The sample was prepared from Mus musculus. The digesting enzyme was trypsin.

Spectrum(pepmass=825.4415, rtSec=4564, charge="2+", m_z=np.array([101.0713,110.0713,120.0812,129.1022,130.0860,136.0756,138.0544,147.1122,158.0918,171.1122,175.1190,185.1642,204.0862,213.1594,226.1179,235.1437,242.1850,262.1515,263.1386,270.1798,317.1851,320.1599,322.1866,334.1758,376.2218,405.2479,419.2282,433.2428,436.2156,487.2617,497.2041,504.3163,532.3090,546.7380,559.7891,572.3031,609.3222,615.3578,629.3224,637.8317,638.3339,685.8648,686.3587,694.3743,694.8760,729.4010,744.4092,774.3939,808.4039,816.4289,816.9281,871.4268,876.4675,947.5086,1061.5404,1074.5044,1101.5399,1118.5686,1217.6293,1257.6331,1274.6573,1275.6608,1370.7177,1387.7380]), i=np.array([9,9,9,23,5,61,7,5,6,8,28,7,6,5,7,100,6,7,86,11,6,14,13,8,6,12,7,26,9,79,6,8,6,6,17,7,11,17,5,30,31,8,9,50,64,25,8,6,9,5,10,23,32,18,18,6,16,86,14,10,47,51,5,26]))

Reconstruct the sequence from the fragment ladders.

For the precursor at m/z 825.4415 in charge state 2+, the neutral mass is 1648.868 Da.

We read the y series from the C-terminus, starting from water plus a proton (19.018):
y1 175.1190: +156.1012 = R
y2 262.1515: +87.0325 = S
y4 487.2617: +225.1102 = a gap (could be P + Q, in either order)
y5 615.3578: +128.0961 = K
y6 729.4010: +114.0432 = N
y7 876.4675: +147.0665 = F
y8 947.5086: +71.0411 = A
y9 1061.5404: +114.0318 = N
y10 1118.5686: +57.0282 = G
y11 1217.6293: +99.0607 = V
y12 1274.6573: +57.0280 = G
y13 1387.7380: +113.0807 = L/I
From the last y ion up to MH+: 262.14 = a gap (could be V + Y, in either order)

b-ion series, N-terminus onward, starting at 1.007 (a proton):
b2 263.1386: +262.1313 = a gap (could be V + Y, in either order)
b3 376.2218: +113.0832 = L/I
b4 433.2428: +57.0210 = G
b5 532.3090: +99.0662 = V

Partial sequence: <gap 262.1313>LGVGNAFNK<gap 225.1102>SR. Read L as L or I.

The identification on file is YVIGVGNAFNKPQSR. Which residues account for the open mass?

262.1313 Da is YV, whose residues add up to 262.132.
225.1102 Da is PQ, whose residues add up to 225.111.
Total: 1648.869 Da calculated, 1648.868 Da from the precursor.

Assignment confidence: very high
Labelled peaks:
a2	235.1437
y10	1118.5686
b2	263.1386
y4	487.2617
b13^2+	694.8760
immonium Y	136.0756
y12 isotope	1275.6608
y13^2+	694.3743
y12	1274.6573
y7	876.4675
y12^2+ isotope	638.3339
y12^2+	637.8317
y1	175.1190
y13	1387.7380
b4	433.2428
y6	729.4010
y9	1061.5404
y8	947.5086
y5	615.3578
y10^2+	559.7891
y10-NH3	1101.5399
y11	1217.6293
a4	405.2479
y11^2+	609.3222
int VIG	270.1798
parent-NH3^2+	816.9281
y12-NH3	1257.6331
immonium F	120.0812
immonium Q	101.0713
b7-NH3	686.3587
b13-H2O^2+	685.8648
int IG	171.1122
a5	504.3163
y2	262.1515
int PQ	226.1179
int VI-CO	185.1642
y1-NH3	158.0918
b3	376.2218
b5	532.3090
int VI	213.1594
b13-H2O	1370.7177
y12-NH3^2+	629.3224
parent-H2O^2+	816.4289